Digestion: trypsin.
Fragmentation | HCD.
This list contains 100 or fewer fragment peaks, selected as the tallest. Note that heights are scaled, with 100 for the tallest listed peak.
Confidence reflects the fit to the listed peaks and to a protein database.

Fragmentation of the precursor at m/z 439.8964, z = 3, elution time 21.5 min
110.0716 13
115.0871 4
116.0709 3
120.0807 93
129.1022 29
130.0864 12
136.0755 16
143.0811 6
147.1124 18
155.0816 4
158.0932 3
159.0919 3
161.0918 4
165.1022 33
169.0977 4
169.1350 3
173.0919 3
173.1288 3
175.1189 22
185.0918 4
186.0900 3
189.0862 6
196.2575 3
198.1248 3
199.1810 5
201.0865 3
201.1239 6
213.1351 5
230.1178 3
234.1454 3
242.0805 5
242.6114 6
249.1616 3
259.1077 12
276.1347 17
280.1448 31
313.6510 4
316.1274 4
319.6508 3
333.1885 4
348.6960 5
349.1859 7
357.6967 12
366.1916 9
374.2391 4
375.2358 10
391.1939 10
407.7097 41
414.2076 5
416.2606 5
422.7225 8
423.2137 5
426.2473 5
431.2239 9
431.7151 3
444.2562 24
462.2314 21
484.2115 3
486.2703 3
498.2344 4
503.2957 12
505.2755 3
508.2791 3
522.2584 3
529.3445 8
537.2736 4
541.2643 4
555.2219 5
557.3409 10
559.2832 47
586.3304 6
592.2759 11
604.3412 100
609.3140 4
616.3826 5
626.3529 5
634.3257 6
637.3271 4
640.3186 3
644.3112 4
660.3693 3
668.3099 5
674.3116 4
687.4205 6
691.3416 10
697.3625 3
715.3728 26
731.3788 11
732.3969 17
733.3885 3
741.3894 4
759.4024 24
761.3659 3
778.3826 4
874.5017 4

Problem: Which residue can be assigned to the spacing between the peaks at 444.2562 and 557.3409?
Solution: Spacing 113.0847 -> leucine or isoleucine (L/I), residue mass 113.0841.

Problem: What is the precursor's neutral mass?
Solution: By the relation M = (m/z − 1.00728) × 3, M is 1316.667 Da.

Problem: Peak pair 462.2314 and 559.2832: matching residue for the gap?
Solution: The spacing comes out at 97.0518. That corresponds to proline (P), residue mass 97.0528.

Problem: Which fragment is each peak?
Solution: y1 +R at 175.1189; y3 +SE at 391.1939; y4 +A at 462.2314; y5 +P at 559.2832; y5++ at 280.1448; y6 +D at 674.3116; b4 at 444.2562; b5 +L at 557.3409; b7 +SD at 759.4024; y1-NH3 at 158.0932; b4-H2O at 426.2473; b7-H2O at 741.3894; a4 at 416.2606; a5 at 529.3445

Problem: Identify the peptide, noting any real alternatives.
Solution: RLSSLSDPASER (confident)

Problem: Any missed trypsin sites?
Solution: It contains 1, located after R1.